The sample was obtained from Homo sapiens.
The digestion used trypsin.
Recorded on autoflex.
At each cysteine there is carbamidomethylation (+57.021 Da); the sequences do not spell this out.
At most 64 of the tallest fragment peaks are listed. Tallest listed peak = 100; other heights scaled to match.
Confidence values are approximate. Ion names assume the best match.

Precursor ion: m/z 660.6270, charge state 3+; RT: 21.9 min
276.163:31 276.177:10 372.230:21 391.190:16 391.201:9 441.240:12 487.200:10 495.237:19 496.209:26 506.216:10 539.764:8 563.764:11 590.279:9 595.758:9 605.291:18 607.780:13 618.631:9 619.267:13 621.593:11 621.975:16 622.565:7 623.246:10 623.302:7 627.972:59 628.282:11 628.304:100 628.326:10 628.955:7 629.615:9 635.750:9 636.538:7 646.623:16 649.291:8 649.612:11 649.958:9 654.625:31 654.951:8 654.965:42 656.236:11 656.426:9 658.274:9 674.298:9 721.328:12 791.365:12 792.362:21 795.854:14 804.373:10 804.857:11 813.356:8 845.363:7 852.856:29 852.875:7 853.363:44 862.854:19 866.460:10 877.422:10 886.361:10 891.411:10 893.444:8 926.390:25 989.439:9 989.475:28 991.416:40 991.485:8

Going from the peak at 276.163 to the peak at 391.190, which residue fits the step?
Observed difference: 115.027. Matching residue: aspartate (D). Residue mass: 115.027.

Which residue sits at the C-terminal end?
Arginine, symbol R.

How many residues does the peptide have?
Residues: 16.

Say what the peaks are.
- y2, 276.163
- b3, 372.230
- y3, 391.190
- b4-H3PO4, 441.240
- b8-H2O^2, 487.200
- y8^2, 495.237
- b8^2, 496.209
- y4, 506.216
- y9^2, 563.764
- y5, 605.291
- prec-H3PO4^3, 627.972
- prec-H3PO4^3 isotope, 628.304
- prec-H2O^3, 654.625
- prec-NH3^3, 654.951
- prec-H2O^3 isotope, 654.965
- y12^2, 721.328
- y6, 791.365
- y14-H3PO4^2, 813.356
- b14^2, 852.875
- y15-H3PO4^2, 877.422
- b8-H3PO4, 893.444
- y15^2, 926.390
- y8, 989.475
- b8, 991.416

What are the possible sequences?
KKDS[Phospho]VESHPTWVDDTR
Reliability: 0.90
Alternatives: KKDSVES[Phospho]HPTWVDDTR [0.10]

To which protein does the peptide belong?
Early estrogen-induced gene 1 protein (EEIG1, Q5T9C2), residues 308 to 323.

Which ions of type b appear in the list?
b3, b8 and b14.

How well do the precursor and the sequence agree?
The calculated m/z is 660.6335, so the error is -9.8 ppm.